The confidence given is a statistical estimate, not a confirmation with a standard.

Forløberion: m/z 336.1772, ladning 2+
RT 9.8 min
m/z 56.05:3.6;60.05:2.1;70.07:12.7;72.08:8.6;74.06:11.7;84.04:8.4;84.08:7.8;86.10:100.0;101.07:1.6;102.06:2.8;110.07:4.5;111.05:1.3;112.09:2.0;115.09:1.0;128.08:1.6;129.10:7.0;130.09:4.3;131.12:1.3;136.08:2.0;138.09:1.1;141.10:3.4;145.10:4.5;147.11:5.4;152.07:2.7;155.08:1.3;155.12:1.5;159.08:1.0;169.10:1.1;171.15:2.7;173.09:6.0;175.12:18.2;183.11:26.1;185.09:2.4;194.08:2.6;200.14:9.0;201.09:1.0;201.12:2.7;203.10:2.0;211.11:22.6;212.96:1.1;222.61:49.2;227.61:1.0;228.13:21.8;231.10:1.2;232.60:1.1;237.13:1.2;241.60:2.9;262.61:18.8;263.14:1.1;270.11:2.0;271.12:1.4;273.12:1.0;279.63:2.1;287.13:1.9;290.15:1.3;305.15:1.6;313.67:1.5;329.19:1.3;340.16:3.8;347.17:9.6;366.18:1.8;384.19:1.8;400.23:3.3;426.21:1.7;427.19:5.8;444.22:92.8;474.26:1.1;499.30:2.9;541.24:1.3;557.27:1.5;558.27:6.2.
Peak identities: none made
Proposed sequence: not identified

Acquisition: The sample is from Bos taurus. Experimental condition: strain: German Holstein; material: kidney cortex and medulla; medium: total mixed ration, 15% crude protein. Proteolysis: trypsin. Source instrument: Q Exactive HF.